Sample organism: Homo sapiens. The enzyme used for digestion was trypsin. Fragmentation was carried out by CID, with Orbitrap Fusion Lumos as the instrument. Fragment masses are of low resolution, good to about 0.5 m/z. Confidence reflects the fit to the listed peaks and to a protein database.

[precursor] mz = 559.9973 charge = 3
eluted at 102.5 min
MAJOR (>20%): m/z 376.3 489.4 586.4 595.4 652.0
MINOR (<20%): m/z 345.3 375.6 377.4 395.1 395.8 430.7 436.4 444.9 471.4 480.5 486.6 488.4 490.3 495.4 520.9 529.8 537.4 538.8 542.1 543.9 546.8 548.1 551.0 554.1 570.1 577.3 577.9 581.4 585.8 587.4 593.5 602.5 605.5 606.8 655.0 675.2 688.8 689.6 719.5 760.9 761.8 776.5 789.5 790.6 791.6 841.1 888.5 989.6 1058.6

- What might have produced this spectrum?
  (tmt)-ESTQNVTSLLK(tmt)
ID confidence: confident, 99%

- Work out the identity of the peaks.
  376.3 y1
377.4 y1 13C
444.9 b6^2
471.4 y2-H2O
489.4 y2
490.3 y2 13C
495.4 b7^2
529.8 b8-H2O^2
538.8 b8^2
586.4 b9-H2O^2
595.4 b9^2
602.5 y3
652.0 b10^2
689.6 y4
789.5 b5
790.6 y5
791.6 y5 13C
888.5 b6
989.6 b7
1058.6 b8-H2O

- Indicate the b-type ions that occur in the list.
  b5, b6, b7, b8, b9 and b10.

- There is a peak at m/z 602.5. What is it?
  The peak at m/z 602.5 is y3: the last 3 residues (LLK), charge 1+.